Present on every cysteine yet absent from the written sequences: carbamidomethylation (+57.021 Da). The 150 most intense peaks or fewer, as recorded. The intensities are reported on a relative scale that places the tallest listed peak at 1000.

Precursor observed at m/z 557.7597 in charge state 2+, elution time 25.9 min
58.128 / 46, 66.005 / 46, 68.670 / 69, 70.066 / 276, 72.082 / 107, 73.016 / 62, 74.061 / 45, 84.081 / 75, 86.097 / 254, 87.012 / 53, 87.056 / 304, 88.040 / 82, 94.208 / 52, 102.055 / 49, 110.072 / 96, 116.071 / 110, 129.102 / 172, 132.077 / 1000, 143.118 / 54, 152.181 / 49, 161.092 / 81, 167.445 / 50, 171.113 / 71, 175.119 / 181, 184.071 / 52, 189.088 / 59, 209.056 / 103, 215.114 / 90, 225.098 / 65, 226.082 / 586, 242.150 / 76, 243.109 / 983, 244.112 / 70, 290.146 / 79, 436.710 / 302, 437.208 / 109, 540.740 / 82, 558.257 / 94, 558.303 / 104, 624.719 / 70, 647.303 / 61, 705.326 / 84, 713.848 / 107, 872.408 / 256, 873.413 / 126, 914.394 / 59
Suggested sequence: NQPQDEIDR
Estimated confidence: 99%
Modifications: none
Molecular formula: C44H71N15O19
Intensity explained: 55%
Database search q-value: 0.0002
Source protein: NADH:ubiquinone reductase (non-electrogenic) (CNAG_00788, J9VK13)
Location: 266-274
Order not fixed by the main ion series: N1-Q2, P3-Q4, D5-I7
Fragment ions: 175.119: y1 | 290.146: y2 | 647.303: y5 | 872.408: y7 | 436.710: y7++ | 243.109: b2 | 225.098: b2-H2O | 226.082: b2-NH3 | 87.056: a1 | 215.114: a2 | 70.066: imm. P | 86.097: imm. L/I | 88.040: imm. D | 102.055: imm. E | 244.112: b2 isotope | 437.208: y7++ isotope | 873.413: y7 isotope

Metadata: The analysed material came from Cryptococcus neoformans VNI. Recorded for this sample: strain: clinical isolate 2807 (VNI); material: cytoplasmic protein extract of yeast cells; medium: minimal medium. The sample was digested using trypsin. Acquisition instrument: Q Exactive HF.